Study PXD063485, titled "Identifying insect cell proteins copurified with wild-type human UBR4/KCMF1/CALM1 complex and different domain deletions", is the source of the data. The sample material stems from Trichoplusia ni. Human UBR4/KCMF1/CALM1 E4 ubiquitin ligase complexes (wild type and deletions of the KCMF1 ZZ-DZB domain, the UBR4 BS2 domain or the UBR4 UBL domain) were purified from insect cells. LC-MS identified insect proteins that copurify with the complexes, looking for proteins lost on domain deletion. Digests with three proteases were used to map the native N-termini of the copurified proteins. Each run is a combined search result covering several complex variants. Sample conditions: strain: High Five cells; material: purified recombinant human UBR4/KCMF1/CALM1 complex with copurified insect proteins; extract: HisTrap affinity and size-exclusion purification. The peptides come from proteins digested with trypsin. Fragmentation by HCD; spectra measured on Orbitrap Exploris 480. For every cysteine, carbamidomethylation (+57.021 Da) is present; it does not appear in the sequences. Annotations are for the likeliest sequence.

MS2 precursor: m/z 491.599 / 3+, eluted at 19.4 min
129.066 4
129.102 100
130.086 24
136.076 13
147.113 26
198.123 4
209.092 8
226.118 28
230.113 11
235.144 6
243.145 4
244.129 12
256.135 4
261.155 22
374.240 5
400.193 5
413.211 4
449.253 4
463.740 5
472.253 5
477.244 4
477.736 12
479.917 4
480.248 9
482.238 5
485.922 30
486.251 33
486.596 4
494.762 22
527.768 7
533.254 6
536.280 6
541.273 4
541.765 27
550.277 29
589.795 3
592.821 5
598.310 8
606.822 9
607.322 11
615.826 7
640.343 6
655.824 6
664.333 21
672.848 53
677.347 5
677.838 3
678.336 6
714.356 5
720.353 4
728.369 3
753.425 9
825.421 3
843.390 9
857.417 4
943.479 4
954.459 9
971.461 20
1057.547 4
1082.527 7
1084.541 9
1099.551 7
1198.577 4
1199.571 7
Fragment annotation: {"y1+ +K": 147.11, "y2+ +N": 261.16, "y3+ +L": 374.24, "y10++": 615.83, "y11++ +N": 672.85, "b2+ +KN": 243.15, "b8++": 486.25, "b9+ +Q": 1099.55, "b9++": 550.28, "b10++ +L": 606.82, "y1-H2O+": 129.10, "y1-NH3+": 130.09, "y2-NH3+": 244.13, "y11-NH3++": 664.33, "b2-NH3+": 226.12, "b4-NH3++": 256.14, "b7-NH3+": 825.42, "b7-NH3++": 413.21, "b8-NH3+": 954.46, "b8-H2O++": 477.24, "b8-NH3++": 477.74, "b9-NH3+": 1082.53, "b9-H2O++": 541.27, "b9-NH3++": 541.77, "b10-NH3++": 598.31, "precursor-NH3+++": 485.92, "internal NER": 400.19, "b10++ isotope": 607.32}
What it could be:
- KNERISNEQLNK	secure, 99%
Modifications: none
Chemical formula: C60H105N21O22
Backbone bonds with an ion: 6 of 11
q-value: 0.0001
Protein match: Protein PRRC2C-like (LOC113493000, A0A7E5VE28)
Residues: 993-1004
Organism: Trichoplusia ni
Neutral mass: 1471.775 Da
Order not shown by the fragments: E3-E8